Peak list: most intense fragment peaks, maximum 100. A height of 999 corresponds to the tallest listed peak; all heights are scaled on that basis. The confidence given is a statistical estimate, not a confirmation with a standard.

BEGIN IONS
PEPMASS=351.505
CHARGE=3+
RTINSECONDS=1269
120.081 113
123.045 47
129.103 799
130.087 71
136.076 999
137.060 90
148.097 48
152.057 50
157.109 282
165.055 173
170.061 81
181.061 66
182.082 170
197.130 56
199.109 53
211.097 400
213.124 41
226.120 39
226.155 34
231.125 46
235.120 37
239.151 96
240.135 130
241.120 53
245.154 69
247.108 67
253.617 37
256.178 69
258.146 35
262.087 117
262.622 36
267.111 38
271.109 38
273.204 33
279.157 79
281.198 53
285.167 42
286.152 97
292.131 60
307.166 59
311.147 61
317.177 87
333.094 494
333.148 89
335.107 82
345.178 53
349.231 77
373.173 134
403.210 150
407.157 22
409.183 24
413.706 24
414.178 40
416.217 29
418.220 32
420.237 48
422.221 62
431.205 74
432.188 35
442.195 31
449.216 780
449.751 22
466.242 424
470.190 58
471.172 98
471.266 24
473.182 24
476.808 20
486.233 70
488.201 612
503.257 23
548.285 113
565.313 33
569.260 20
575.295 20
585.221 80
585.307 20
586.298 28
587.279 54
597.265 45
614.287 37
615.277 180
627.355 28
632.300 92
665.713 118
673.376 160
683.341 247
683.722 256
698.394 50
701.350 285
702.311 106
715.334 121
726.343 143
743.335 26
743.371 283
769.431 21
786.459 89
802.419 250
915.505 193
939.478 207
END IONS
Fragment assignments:
136.076 → immonium Y
182.082 → y1
240.135 → b2-H2O
241.120 → b2-NH3
258.146 → b2
292.131 → y2-H2O
345.178 → a3
373.173 → b3
449.216 → y3-NH3
466.242 → y3
470.190 → b4-H2O
471.172 → b4-NH3
486.233 → int DDVR
488.201 → b4
548.285 → y4-NH3
565.313 → y4
569.260 → b5-H2O
726.343 → b6-NH3
743.371 → b6
Putative IDs:
* KEDDVRQY: near certain
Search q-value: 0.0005 | Organism: Homo sapiens | Precursor neutral mass: 1051.493 Da | Stretches of unproven order: K1-E2

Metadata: Organism(s): Homo sapiens. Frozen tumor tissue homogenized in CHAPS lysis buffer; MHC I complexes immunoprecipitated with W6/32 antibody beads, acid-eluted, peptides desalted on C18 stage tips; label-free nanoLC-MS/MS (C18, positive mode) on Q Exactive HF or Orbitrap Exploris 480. Conditions of this sample: material: lung tumor tissue; clinical group: non-small cell lung carcinoma; extract: MHC class I immunoprecipitation (W6/32), eluted peptides. Enzyme field: none; sample not digested.